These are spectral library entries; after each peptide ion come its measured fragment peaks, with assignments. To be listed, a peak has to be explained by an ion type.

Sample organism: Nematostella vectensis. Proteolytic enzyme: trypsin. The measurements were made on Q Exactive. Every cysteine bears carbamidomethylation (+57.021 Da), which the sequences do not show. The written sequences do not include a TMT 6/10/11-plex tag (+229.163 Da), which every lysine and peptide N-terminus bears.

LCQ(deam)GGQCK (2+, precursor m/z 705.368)
230.169 -> 100 "whole tag"
315.258 -> 17 "a_1"
343.253 -> 25 "b_1"
376.274 -> 18 "y_1"
503.284 -> 3 "b_2"
536.305 -> 15 "y_2"
604.332 -> 3 "a_3"
632.325 -> 9 "b_3"
664.363 -> 4 "y_3"
689.348 -> 5 "b_4"
696.360 -> 4 "precursor-18(2+)"
696.854 -> 16 "precursor-17(2+)"
721.384 -> 10 "y_4"
746.369 -> 4 "b_5"
778.405 -> 17 "y_5"
846.429 -> 4 "a_6"
874.428 -> 9 "b_6"
1006.464 -> 3 "a_7"
1034.454 -> 5 "b_7"
1067.479 -> 27 "y_7"
Match probability: 0.99

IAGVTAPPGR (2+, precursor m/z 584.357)
112.087 -> 8 "imm(R-17)"
157.108 -> 3 "y_1-18"
175.118 -> 36 "y_1"
230.169 -> 100 "whole tag"
252.133 -> 3 "PPG internal"
312.165 -> 8 "y_3-17"
315.258 -> 20 "a_1"
329.192 -> 3 "y_3"
343.253 -> 31 "b_1"
409.218 -> 30 "y_4-17"
414.290 -> 10 "b_2"
426.244 -> 19 "y_4"
471.312 -> 14 "b_3"
497.281 -> 5 "y_5"
542.384 -> 7 "a_4"
570.380 -> 12 "b_4"
575.348 -> 6 "precursor-18(2+)"
598.329 -> 8 "y_6"
653.415 -> 6 "b_5-18"
671.426 -> 23 "b_5"
697.393 -> 4 "y_7"
714.468 -> 4 "a_6"
724.452 -> 8 "b_6-18"
742.463 -> 28 "b_6"
754.418 -> 16 "y_8"
825.454 -> 37 "y_9"
Match probability: 0.99